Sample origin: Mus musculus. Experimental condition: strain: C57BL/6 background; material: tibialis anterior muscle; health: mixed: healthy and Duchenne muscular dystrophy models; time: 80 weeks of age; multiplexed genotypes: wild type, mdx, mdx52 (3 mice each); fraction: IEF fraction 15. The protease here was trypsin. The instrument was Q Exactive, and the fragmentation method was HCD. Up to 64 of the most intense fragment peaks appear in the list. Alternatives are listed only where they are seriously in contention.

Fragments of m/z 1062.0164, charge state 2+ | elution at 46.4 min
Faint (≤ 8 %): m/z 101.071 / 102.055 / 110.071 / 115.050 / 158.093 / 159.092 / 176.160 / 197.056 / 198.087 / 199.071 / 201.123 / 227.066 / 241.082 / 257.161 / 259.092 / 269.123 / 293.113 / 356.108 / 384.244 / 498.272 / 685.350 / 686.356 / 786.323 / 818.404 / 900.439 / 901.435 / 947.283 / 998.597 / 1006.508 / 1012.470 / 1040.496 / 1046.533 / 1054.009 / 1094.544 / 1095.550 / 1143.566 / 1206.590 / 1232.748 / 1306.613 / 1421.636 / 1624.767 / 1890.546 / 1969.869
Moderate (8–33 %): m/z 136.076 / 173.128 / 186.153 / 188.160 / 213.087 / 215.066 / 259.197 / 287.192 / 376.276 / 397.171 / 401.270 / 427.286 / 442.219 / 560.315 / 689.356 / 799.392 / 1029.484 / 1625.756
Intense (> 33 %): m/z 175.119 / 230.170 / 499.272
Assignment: (tmt)-GPDWNTELYEEGGATVR (99%)
Modifications: a TMT 6/10/11-plex tag on the N-terminus
Molecular formula: C90[13C]4H140N23[15N]O32
Explained intensity: 68%
Protein: Phosphorylase b kinase regulatory subunit alpha, skeletal muscle isoform (Phka1, P18826)
Precursor neutral mass: 2122.018 Da
Explained peaks:
b3	499.27
intact tag	230.17
y1	175.12
b1	287.19
y6	560.32
b7	1029.48
a1	259.20
y7	689.36
b5	799.39
internal-PD	213.09
internal-TV-CO	173.13
Imm-Y	136.08
y2-NH3	257.16
y14	1624.77
y1-NH3	158.09
y10	1094.54
b2	384.24
y8	818.40
internal-EE-H2O	241.08
internal-GG	115.05
b6 13C	901.44
b6	900.44
Imm-E	102.06
internal-EE	259.09
Imm-W	159.09
b4	685.35
internal-TV	201.12
internal-YE	293.11